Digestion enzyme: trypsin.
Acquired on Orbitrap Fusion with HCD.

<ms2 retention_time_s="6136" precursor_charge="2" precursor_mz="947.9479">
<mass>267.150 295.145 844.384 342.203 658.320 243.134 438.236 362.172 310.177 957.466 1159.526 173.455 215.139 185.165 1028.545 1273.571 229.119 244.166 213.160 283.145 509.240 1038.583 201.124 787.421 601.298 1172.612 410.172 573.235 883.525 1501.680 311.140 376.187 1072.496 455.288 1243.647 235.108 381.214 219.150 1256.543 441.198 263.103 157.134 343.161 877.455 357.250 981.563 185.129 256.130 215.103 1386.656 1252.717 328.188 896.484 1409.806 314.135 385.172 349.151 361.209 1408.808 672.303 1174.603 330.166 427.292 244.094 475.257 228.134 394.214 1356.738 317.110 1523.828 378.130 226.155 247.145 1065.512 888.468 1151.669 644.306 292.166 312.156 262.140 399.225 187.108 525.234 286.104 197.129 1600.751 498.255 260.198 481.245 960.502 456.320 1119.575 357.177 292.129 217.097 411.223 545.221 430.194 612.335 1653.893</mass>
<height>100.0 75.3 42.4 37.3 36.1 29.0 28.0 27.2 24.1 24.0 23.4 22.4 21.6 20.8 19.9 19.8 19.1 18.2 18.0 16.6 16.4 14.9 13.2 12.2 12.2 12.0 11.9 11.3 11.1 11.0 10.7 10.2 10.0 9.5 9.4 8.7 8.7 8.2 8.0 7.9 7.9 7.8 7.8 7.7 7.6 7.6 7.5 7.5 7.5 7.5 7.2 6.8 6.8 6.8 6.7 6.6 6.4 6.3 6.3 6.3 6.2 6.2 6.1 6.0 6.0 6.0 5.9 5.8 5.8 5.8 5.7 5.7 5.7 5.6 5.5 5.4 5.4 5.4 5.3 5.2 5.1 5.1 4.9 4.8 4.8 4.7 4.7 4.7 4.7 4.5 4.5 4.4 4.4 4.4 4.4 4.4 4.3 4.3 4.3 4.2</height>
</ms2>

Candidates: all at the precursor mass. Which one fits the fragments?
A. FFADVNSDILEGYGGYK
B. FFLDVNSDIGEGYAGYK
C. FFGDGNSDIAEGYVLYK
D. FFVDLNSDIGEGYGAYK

Answer: D

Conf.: 99%
Peak assignments: 267.150 -> a2, 295.145 -> b2, 844.384 -> y8, 658.320 -> y6, 438.236 -> y4, 362.172 -> int(FVD), 310.177 -> y2, 957.466 -> y9, 1159.526 -> y11, 1273.571 -> y12, 509.240 -> b4, 601.298 -> y5, 1501.680 -> y14, 1072.496 -> y10, 381.214 -> y3, 1256.543 -> y12-NH3, 343.161 -> int(DLN), 1386.656 -> y13, 328.188 -> int(VDL), 349.151 -> int(GYGA), 244.094 -> int(GEG), 475.257 -> int(FVDL), 394.214 -> b3, 317.110 -> int(NSD), 292.166 -> y2-H2O, 1600.751 -> y15, 481.245 -> a4, 357.177 -> int(IGEG), 292.129 -> int(YGA), 430.194 -> int(DLNS)